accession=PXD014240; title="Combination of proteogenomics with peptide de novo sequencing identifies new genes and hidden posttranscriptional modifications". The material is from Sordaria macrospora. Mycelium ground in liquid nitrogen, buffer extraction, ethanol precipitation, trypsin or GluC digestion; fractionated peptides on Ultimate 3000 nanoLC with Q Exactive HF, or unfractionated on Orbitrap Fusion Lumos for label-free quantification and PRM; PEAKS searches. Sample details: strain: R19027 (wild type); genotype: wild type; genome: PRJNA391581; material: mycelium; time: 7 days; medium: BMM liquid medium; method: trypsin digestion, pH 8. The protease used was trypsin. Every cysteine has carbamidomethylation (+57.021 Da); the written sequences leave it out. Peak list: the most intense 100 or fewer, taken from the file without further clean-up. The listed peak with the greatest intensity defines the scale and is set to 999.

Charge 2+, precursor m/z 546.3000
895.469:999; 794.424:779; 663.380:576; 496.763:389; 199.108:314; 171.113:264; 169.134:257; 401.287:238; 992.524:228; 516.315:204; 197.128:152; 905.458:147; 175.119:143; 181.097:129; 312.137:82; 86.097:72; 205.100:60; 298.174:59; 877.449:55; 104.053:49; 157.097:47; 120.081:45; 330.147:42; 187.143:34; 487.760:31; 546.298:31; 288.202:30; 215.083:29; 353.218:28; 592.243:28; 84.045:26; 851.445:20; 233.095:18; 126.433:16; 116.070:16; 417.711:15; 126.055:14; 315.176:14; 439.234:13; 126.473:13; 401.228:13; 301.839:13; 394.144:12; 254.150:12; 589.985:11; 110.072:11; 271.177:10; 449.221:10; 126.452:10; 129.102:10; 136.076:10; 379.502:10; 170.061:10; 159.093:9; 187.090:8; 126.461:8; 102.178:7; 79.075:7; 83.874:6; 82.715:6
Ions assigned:
y1 175.119
y2 288.202
y3 401.287
y4 516.315
y5 663.380
y6 794.424
y7 895.469
y8 992.524
y8²⁺ 496.763
b2 197.128
b3 298.174
y2-NH3 271.177
y7-H2O 877.449
y7-H2O²⁺ 439.234
y8-H2O²⁺ 487.760
a2 169.134
precursor²⁺ 546.298
internal-PT-CO 171.113
internal-PT-H2O 181.097
internal-PT 199.108
internal-TM-CO 205.100
internal-TM-H2O 215.083
internal-TM 233.095
internal-PTM-H2O 312.137
internal-PTM 330.147
internal-MFD 394.144
internal-PTMFD 592.243
immonium L/I 86.097
immonium M 104.053
immonium F 120.081
Rank 1: VPTMFDLLR
Estimated probability: 99%
Matched intensity: 90%
Cleavages seen: 8 of 8
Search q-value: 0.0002
Taxon: Sordaria macrospora
Observed mass: 1090.585 Da
Peptide ends: one end was not made by the enzyme